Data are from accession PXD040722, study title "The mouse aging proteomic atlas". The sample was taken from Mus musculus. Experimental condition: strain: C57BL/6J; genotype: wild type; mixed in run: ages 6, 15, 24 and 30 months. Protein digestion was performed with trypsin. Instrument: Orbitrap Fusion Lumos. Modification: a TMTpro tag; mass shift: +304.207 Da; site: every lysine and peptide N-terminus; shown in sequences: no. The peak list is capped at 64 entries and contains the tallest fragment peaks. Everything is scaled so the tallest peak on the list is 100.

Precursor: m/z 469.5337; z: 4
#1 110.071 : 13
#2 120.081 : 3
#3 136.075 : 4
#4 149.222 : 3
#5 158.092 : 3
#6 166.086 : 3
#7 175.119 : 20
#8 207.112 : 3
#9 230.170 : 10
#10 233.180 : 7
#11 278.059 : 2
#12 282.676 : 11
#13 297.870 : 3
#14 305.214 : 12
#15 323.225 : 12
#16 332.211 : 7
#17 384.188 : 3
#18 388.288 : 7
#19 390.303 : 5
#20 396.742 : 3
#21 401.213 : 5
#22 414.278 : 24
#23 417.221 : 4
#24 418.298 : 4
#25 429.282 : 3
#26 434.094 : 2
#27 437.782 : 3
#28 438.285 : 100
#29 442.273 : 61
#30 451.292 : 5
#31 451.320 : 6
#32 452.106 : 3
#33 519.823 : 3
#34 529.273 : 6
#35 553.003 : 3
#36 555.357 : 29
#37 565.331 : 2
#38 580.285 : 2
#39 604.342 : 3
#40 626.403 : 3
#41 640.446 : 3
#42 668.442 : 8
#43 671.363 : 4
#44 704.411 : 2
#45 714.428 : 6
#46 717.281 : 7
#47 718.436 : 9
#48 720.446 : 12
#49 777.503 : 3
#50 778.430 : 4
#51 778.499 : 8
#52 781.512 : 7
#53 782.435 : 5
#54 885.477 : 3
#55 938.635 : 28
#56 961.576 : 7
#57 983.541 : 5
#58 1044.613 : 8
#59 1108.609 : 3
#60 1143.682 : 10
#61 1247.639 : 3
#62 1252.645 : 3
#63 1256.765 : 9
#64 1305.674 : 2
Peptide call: HLLVM(ox)KGAPER
Confidence: confident, 99%
Mass error: -0.0 ppm
Order not fixed by the main ion series: G7-A8, P9-E10
Marked peaks:
110.071 → imm H
158.092 → y1-NH3
175.119 → y1
305.214 → whole tag
384.188 → y3-NH3
401.213 → y3
414.278 → a1
442.273 → b1
529.273 → y5
555.357 → b2
604.342 → y8^2
640.446 → a3
668.442 → b3
961.576 → y6
1044.613 → y7-CH4SO
1108.609 → y7
1143.682 → y8-CH4SO
1256.765 → y9-CH4SO